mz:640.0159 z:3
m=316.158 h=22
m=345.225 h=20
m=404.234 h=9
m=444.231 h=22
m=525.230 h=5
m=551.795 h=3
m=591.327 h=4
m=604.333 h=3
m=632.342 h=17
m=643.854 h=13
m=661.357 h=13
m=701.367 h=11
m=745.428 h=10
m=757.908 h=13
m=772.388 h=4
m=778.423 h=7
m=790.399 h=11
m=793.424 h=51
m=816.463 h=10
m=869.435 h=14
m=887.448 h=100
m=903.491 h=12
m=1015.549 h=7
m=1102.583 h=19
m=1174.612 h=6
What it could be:
* FK(+57.02)ALDLASKPEGTGTPTK, probability 40%
* (+57.02)-FKALDLASKPEGTGTPTK, probability 35%
The peaks do not settle the modification site.
Peaks accounted for for the first candidate: 887.448 (y9), 793.424 (y16++), 444.231 (y9++), 1102.583 (y11), 632.342 (b5), 869.435 (y9-H2O), 643.854 (y13++), 757.908 (y15++), 661.357 (y7), 903.491 (b8), 790.399 (y8), 701.367 (y14++), 816.463 (b7), 745.428 (b6), 404.234 (b3), 1015.549 (y10), 778.423 (b15-H2O++), 772.388 (y8-H2O), 551.795 (y11++), 604.333 (y6)

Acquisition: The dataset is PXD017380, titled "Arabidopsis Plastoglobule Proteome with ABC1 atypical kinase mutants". Species: Arabidopsis thaliana. The protease here was trypsin. MS/MS acquired on Q Exactive.